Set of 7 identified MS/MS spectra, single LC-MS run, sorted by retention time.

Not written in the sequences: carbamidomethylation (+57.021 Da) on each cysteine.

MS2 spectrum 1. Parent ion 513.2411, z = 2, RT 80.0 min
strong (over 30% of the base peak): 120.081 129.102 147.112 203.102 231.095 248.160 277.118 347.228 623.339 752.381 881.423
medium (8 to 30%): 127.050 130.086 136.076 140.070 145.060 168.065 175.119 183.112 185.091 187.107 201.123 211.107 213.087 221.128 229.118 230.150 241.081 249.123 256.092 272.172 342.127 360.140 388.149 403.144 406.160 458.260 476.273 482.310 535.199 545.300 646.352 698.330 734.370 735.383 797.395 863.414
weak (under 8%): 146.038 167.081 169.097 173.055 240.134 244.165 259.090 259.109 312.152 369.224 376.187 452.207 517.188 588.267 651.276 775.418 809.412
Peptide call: [Carbamyl]-TEEFEVTK (secure)
Calculated mass: 1024.4713 Da
Mass error: -3.6 ppm
Bond coverage: 7 of 7
Organism: Homo sapiens
Precursor neutral mass: 1024.468 Da
Ion assignments: 147.112 is y1 +K, 248.160 is y2 +T, 347.228 is y3 +V, 476.273 is y4 +E, 623.339 is y5 +F, 752.381 is y6 +E, 881.423 is y7 +E, 145.060 is b1 +[Carbamyl]-T, 403.144 is b3 +EE, 129.102 is y1-H2O, 130.086 is y1-NH3, 230.150 is y2-H2O, 458.260 is y4-H2O, 734.370 is y6-H2O, 863.414 is y7-H2O, 256.092 is b2-H2O, 183.112 is int(VT-H2O), 201.123 is int(VT), 211.107 is int(EV-H2O), 229.118 is int(EV), 231.095 is int(EE-CO), 241.081 is int(EE-H2O), 249.123 is int(EF-CO), 259.090 is int(EE), 259.109 is int(EF-H2O), 277.118 is int(EF), 376.187 is int(FEV), 388.149 is int(EEF-H2O), 406.160 is int(EEF), 535.199 is int(EEFE), 120.081 is immonium F

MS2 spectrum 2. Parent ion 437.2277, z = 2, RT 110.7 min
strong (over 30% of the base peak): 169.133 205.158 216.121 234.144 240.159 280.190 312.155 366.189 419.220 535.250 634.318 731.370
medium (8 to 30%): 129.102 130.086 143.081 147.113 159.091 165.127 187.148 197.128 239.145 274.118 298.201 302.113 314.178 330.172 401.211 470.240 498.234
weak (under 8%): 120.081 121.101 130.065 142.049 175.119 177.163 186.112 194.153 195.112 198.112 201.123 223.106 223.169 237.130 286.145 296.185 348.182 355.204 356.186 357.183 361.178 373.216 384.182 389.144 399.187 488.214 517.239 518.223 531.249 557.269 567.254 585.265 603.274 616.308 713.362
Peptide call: [Carbamyl]-VPVDWSK (probable)
Calculated mass: 872.4392 Da
Mass error: +1.9 ppm
Bond coverage: 5 of 6
Organism: Homo sapiens
Precursor neutral mass: 872.441 Da
Ion assignments: 147.113 is y1 +K, 234.144 is y2 +S, 535.250 is y4 +DW, 634.318 is y5 +V, 731.370 is y6 +P, 366.189 is y6++, 143.081 is b1 +[Carbamyl]-V, 129.102 is y1-H2O, 130.086 is y1-NH3, 517.239 is y4-H2O, 518.223 is y4-NH3, 616.308 is y5-H2O, 713.362 is y6-H2O, 357.183 is y6-H2O++, 312.155 is int(PVD), 389.144 is int(DWS), 488.214 is int(VDWS), 498.234 is int(PVDW), 585.265 is int(PVDWS), 159.091 is immonium W

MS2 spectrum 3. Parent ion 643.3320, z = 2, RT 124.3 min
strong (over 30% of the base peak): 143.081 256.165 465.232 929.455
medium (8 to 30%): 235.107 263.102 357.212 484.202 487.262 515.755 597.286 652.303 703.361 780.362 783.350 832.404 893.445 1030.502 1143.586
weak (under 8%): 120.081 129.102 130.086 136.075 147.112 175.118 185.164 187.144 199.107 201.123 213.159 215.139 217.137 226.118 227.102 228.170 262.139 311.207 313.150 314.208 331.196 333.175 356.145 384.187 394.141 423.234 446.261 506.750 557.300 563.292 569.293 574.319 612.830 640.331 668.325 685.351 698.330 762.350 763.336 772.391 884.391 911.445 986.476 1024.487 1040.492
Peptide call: [Carbamyl]-VLTPEEQLADK (secure)
Calculated mass: 1284.6561 Da
Mass error: -5.2 ppm
Bond coverage: 10 of 10
Organism: Homo sapiens
Precursor neutral mass: 1284.649 Da
Ion assignments: 147.112 is y1 +K, 262.139 is y2 +D, 333.175 is y3 +A, 446.261 is y4 +L, 574.319 is y5 +Q, 703.361 is y6 +E, 832.404 is y7 +E, 929.455 is y8 +P, 465.232 is y8++, 1030.502 is y9 +T, 515.755 is y9++, 1143.586 is y10 +L, 143.081 is b1 +[Carbamyl]-V, 256.165 is b2 +L, 357.212 is b3 +T, 129.102 is y1-H2O, 130.086 is y1-NH3, 685.351 is y6-H2O, 911.445 is y8-H2O, 506.750 is y9-H2O++, 563.292 is y10-H2O++, 228.170 is a2, 187.144 is int(LT-CO), 199.107 is int(TP), 215.139 is int(LT), 227.102 is int(PE), 356.145 is int(PEE), 484.202 is int(PEEQ), 597.286 is int(PEEQL), 668.325 is int(PEEQLA)

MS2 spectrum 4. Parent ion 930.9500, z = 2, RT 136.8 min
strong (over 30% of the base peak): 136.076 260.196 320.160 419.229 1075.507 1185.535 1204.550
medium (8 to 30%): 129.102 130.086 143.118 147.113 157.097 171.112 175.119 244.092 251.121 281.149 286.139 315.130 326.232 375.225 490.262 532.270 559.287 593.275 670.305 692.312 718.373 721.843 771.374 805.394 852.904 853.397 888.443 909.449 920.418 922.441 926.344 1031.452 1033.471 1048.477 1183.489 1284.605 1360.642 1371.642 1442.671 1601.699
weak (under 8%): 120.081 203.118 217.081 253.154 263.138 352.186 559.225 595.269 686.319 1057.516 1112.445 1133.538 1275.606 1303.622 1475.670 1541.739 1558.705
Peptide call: [Carbamyl]-IYVASVHQDLSDDDIK (secure)
Calculated mass: 1859.8901 Da
Mass error: -2.5 ppm
Bond coverage: 14 of 15
Organism: Homo sapiens
Precursor neutral mass: 1859.885 Da
Ion assignments: 147.113 is y1 +K, 260.196 is y2 +I, 375.225 is y3 +D, 692.312 is y6 +SDD, 805.394 is y7 +L, 920.418 is y8 +D, 1048.477 is y9 +Q, 1185.535 is y10 +H, 593.275 is y10++, 1284.605 is y11 +V, 1442.671 is y13 +AS, 721.843 is y13++, 1541.739 is y14 +V, 771.374 is y14++, 852.904 is y15++ +Y, 157.097 is b1 +[Carbamyl]-I, 320.160 is b2 +Y, 419.229 is b3 +V, 490.262 is b4 +A, 1371.642 is b12, 1601.699 is b14 +DD, 130.086 is y1-NH3, 1031.452 is y9-NH3, 559.287 is b5-H2O, 129.102 is a1, 922.441 is parent-NH3++, 143.118 is int(VA-CO), 171.112 is int(VA), 244.092 is int(QD), 263.138 is int(YV), 136.076 is immonium Y

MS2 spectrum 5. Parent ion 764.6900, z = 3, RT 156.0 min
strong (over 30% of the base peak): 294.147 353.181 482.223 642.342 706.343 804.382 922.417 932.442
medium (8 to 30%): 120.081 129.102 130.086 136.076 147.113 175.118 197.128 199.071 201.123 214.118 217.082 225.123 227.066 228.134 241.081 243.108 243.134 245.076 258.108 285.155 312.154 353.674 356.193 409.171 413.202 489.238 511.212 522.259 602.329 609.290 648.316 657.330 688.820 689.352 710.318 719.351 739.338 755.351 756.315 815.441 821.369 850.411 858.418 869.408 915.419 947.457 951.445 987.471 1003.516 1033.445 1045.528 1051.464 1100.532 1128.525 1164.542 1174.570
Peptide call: EDLNGPFLNQLETDPSLDM[Oxidation]K (secure)
Calculated mass: 2291.0627 Da
Mass error: -6.4 ppm
Bond coverage: 11 of 19
Organism: Homo sapiens
Precursor neutral mass: 2291.048 Da
Ion assignments: 147.113 is y1 +K, 294.147 is y2 +M[Oxidation], 409.171 is y3 +D, 522.259 is y4 +L, 609.290 is y5 +S, 706.343 is y6 +P, 353.674 is y6++, 821.369 is y7 +D, 922.417 is y8 +T, 1051.464 is y9 +E, 1164.542 is y10 +L, 245.076 is b2 +ED, 1128.525 is b10, 129.102 is y1-H2O, 130.086 is y1-NH3, 642.342 is y6-CH4SO, 858.418 is y8-CH4SO, 1033.445 is y9-H2O, 227.066 is b2-H2O, 511.212 is b5-H2O, 756.315 is b7-NH3, 869.408 is b8-NH3, 217.082 is a2, 1100.532 is a10, 285.155 is int(LNG), 356.193 is int(LNQ), 413.202 is int(DPSL), 120.081 is immonium F

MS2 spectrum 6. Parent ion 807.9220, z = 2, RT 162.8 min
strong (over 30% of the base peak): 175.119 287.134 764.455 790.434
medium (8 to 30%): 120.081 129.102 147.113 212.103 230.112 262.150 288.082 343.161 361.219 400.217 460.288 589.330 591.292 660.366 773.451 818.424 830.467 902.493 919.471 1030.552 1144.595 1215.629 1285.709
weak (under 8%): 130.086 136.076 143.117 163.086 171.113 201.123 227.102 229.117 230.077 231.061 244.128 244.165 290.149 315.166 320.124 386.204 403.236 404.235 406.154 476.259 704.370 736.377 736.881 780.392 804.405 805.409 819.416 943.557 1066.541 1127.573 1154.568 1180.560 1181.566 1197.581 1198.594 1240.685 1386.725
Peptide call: [Carbamyl]-SVGLANQELAEVVSR (secure)
Calculated mass: 1613.8373 Da
Mass error: -4.9 ppm
Bond coverage: 13 of 14
Organism: Homo sapiens
Precursor neutral mass: 1613.829 Da
Ion assignments: 175.119 is y1 +R, 262.150 is y2 +S, 361.219 is y3 +V, 460.288 is y4 +V, 589.330 is y5 +E, 660.366 is y6 +A, 773.451 is y7 +L, 902.493 is y8 +E, 1030.552 is y9 +Q, 1144.595 is y10 +N, 1215.629 is y11 +A, 230.112 is b2 +[Carbamyl]-SV, 287.134 is b3 +G, 400.217 is b4 +L, 1127.573 is y10-NH3, 1198.594 is y11-NH3, 212.103 is b2-H2O

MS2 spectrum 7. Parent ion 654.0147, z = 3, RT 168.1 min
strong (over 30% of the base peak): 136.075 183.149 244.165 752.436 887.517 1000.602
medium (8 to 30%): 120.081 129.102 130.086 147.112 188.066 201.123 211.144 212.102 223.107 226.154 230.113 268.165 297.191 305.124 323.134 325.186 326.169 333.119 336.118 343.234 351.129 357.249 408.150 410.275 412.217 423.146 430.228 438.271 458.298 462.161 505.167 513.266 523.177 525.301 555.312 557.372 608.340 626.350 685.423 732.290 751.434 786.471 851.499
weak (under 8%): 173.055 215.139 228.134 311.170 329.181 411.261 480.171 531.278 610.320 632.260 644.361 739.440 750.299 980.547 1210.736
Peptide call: [Carbamyl]-GSYGDLGGPIITTQVTIPK (secure)
Calculated mass: 1959.0313 Da
Mass error: -4.6 ppm
Bond coverage: 13 of 18
Organism: Homo sapiens
Precursor neutral mass: 1959.022 Da
Ion assignments: 147.112 is y1 +K, 244.165 is y2 +P, 357.249 is y3 +I, 458.298 is y4 +T, 685.423 is y6 +QV, 786.471 is y7 +T, 887.517 is y8 +T, 1000.602 is y9 +I, 1210.736 is y11 +PI, 188.066 is b2 +[Carbamyl]-GS, 351.129 is b3 +Y, 408.150 is b4 +G, 523.177 is b5 +D, 750.299 is b8 +LGG, 129.102 is y1-H2O, 130.086 is y1-NH3, 226.154 is y2-H2O, 333.119 is b3-H2O, 505.167 is b5-H2O, 732.290 is b8-H2O, 323.134 is a3, 173.055 is int(GD), 183.149 is int(PI-CO), 201.123 is int(VT), 211.144 is int(PI), 212.102 is int(GGP), 215.139 is int(IT), 228.134 is int(QV), 230.113 is int(TQ), 268.165 is int(GPI), 311.170 is int(TQV-H2O), 325.186 is int(LGGP), 329.181 is int(TQV), 336.118 is int(YGD), 411.261 is int(VTIP), 430.228 is int(TTQV), 136.075 is immonium Y

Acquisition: Organism: Homo sapiens. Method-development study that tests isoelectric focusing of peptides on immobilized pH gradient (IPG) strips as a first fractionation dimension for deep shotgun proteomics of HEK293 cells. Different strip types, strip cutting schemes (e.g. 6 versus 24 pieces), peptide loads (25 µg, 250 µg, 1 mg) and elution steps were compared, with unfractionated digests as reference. Proteolysis: trypsin. The method of fragmentation was HCD.